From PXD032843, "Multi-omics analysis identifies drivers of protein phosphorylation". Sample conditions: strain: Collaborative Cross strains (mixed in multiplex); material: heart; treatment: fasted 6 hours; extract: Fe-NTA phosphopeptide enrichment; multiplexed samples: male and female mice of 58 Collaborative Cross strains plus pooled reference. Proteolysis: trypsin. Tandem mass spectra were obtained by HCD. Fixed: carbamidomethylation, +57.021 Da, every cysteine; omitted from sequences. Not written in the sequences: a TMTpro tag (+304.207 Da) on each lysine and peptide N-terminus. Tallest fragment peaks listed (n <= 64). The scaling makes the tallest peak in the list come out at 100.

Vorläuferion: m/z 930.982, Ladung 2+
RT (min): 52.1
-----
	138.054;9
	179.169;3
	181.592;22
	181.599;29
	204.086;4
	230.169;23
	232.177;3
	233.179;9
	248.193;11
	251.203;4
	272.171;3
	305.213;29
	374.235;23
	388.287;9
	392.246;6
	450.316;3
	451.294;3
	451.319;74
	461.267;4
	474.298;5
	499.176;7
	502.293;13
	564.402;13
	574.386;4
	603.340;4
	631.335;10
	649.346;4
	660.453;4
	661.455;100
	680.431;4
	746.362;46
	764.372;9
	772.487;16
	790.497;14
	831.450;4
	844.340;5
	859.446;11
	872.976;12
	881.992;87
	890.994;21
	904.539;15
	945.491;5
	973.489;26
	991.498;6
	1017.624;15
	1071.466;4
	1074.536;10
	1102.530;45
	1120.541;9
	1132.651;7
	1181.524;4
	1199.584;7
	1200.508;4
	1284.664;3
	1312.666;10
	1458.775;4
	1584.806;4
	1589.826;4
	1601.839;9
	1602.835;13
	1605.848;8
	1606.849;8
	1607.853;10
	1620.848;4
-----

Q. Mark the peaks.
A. 451.319 y1; 564.402 y2; 661.455 y3; 790.497 y4; 904.539 y5; 1017.624 y6; 1132.651 y7; 844.340 b4; 1071.466 b6; 1200.508 b7; 772.487 y4-H2O; 502.293 b2-H3PO4; 631.335 b3-H3PO4; 746.362 b4-H3PO4; 859.446 b5-H3PO4; 973.489 b6-H3PO4; 1102.530 b7-H3PO4; 1199.584 b8-H3PO4; 1312.666 b9-H3PO4; 881.992 precursor-H3PO4^2; 305.213 cleaved tag

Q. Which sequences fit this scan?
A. S(+79.97)QEDLNEPIK, 99%

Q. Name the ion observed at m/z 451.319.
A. Identity of m/z 451.319: y1 - the last residue (K), charge 1+.